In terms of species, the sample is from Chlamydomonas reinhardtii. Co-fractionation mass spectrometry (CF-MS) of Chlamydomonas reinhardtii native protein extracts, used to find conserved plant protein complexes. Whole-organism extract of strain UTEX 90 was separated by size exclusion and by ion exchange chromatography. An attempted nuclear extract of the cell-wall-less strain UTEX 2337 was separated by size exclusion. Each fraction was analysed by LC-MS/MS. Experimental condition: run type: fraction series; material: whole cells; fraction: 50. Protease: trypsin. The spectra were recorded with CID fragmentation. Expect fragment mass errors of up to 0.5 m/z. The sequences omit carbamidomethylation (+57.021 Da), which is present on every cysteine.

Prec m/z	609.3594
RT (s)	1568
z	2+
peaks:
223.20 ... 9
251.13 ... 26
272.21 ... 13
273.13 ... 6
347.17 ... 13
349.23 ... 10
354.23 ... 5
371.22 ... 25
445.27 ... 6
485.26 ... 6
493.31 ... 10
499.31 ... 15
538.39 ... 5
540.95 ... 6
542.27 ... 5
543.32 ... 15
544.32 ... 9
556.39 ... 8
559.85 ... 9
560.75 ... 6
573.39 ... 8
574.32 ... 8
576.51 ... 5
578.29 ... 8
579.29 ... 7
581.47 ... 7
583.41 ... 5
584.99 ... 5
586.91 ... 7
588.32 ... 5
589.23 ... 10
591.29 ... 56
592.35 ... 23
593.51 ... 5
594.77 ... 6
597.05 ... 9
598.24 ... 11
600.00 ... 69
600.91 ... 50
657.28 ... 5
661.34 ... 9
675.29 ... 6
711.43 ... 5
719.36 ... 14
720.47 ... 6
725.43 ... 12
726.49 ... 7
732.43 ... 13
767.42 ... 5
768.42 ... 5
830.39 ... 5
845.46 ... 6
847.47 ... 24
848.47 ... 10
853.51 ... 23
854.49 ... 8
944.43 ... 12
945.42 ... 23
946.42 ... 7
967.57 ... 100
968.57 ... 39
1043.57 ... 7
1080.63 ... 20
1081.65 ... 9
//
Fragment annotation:
ion	m/z
a2	223.20
b2	251.13
b3-H2O	347.17
y3-NH3	354.23
y3	371.22
b4	493.31
y4	499.31
y9^2	540.95
a5	578.29
b5-H2O	588.32
b5-NH3	589.23
p-H2O^2	600.00
b6	719.36
b6 isotope	720.47
y6	725.43
y6 isotope	726.49
b7-NH3	830.39
b7	847.47
b7 isotope	848.47
y7	853.51
y7 isotope	854.49
b8	944.43
y8	967.57
y8 isotope	968.57
b9	1043.57
y9	1080.63
y9 isotope	1081.65
Top hit: HLNQILQPVR (confidence 99%)
Monoisotopic mass: 1216.7040 Da | Error: +0.2 ppm | Explained intensity: 56% | Cleavages seen: 8 of 9 | Protein's organism: Chlamydomonas reinhardtii | Order not shown by the fragments: none